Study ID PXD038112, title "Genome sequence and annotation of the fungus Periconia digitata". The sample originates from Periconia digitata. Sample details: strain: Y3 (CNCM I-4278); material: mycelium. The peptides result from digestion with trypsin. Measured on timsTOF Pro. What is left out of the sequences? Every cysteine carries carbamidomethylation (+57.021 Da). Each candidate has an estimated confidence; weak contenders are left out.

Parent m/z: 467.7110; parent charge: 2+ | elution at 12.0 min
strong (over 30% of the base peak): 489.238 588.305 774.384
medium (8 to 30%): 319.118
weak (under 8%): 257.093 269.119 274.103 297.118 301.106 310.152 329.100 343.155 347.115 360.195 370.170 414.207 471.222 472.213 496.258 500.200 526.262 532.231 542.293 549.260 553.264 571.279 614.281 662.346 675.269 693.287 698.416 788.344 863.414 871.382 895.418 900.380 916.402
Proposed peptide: CWVENAR
Confidence in the match: 99%
Formula: C39H59N13O12S; Calculated mass: 933.4127 Da; Precursor error: -5.6 ppm; Matched intensity: 76%; Backbone bonds with an ion: 4 of 6; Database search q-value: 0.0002; Protein: Probable aspartate--tRNA ligase, cytoplasmic (PDIGIT_LOCUS10912, A0A9W4UML4); Position in protein: 162-168; Protein's organism: Periconia digitata; Neutral mass: 933.407 Da; Order taken from the database: N5-R7
Peaks accounted for:
ion	m/z
a2	319.118
b2	347.115
y3	360.195
y4-17	472.213
y4	489.238
y5-17	571.279
y5	588.305
y6	774.384